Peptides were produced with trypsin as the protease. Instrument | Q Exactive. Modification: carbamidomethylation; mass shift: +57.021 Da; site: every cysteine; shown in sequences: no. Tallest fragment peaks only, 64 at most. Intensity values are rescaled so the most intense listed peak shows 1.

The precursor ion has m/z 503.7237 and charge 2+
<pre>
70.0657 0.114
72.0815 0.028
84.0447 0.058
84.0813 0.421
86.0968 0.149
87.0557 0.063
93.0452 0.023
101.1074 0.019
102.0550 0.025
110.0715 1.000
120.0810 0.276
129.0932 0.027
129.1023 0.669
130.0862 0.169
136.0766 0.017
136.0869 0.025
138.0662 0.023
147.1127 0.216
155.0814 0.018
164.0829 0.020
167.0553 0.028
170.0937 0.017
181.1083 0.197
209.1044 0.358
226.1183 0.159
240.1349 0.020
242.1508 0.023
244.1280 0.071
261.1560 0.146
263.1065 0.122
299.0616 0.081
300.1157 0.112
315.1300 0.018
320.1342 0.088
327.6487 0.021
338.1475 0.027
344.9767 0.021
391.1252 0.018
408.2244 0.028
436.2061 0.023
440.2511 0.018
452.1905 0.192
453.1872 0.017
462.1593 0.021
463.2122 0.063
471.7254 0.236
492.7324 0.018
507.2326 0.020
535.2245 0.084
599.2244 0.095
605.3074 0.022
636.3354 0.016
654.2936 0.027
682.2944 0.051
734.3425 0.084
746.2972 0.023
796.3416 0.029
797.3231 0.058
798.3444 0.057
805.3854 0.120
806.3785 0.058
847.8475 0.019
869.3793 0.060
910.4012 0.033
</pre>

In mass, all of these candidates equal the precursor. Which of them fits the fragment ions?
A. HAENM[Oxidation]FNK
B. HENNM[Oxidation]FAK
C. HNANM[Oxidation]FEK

Best fit: A

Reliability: 0.99
Labelled peaks: y1 +K = 147.1127, y2 +N = 261.1560, y3 +F = 408.2244, y6 +ENM[Oxidation] = 798.3444, y7 +A = 869.3793, b2 +HA = 209.1044, b3 +E = 338.1475, b4 +N = 452.1905, b5 +M[Oxidation] = 599.2244, b5^2 = 300.1157, b6 +F = 746.2972, y1-H2O = 129.1023, y1-NH3 = 130.0862, y2-NH3 = 244.1280, y5-CH4SO = 605.3074, y6-CH4SO = 734.3425, y7-CH4SO = 805.3854, b3-H2O = 320.1342, b5-CH4SO = 535.2245, b6-CH4SO = 682.2944, b7-CH4SO = 796.3416, a2 = 181.1083, precursor-CH4SO^2 = 471.7254, int(AEN) = 315.1300, int(ENM[Oxidation]) = 391.1252, Imm-E-H2O = 84.0447, Imm-K-NH3 = 84.0813, Imm-N = 87.0557, Imm-K = 101.1074, Imm-E = 102.0550, Imm-H = 110.0715, Imm-F = 120.0810